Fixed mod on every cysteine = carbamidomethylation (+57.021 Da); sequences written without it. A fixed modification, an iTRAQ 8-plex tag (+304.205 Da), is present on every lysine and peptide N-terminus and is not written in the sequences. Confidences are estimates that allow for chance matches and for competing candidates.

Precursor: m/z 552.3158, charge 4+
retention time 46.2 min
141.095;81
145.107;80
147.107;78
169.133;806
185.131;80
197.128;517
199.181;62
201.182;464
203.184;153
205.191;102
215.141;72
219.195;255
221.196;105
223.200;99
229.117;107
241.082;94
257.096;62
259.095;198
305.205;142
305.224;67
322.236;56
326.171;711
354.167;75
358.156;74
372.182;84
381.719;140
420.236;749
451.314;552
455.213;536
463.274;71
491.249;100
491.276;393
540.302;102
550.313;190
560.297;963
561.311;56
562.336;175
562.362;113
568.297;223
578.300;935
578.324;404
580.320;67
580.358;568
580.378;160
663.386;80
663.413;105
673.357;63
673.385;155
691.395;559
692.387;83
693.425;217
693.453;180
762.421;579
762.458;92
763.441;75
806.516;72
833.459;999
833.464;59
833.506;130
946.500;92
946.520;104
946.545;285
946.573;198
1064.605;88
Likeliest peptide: DASIAALPVEELIEK
Certainty: confident
PTMs: only the fixed ones | Formula: C85[13C]14H168N22[15N]2O31 | Precursor error: -17.1 ppm | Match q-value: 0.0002 | Neutral mass: 2205.234 Da | Residues whose order the peaks leave open: P8-V9
Assignments: 451.314 y1, 580.358 y2, 693.453 y3, 806.516 y4, 1064.605 y6, 420.236 b1, 491.276 b2, 578.300 b3, 691.395 b4, 762.421 b5, 833.464 b6, 946.545 b7, 562.336 y2-H2O, 560.297 b3-H2O, 673.385 b4-H2O, 463.274 a2, 550.313 a3, 663.386 a4, 169.133 internal PV-CO, 185.131 internal IA, 197.128 internal PV, 229.117 internal VE, 241.082 internal EE-H2O, 259.095 internal EE, 326.171 internal PVE, 358.156 internal VEE, 455.213 internal PVEE, 568.297 internal PVEEL, 692.387 b4 13C

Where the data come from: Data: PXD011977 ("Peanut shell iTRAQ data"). The sample material stems from Arachis hypogaea. Conditions of this sample: run type: fraction series; material: shell; extract: high-pH reversed-phase peptide fraction; itraq channels: mixed treatment conditions. Cleavage enzyme: trypsin. Measured on TripleTOF 5600.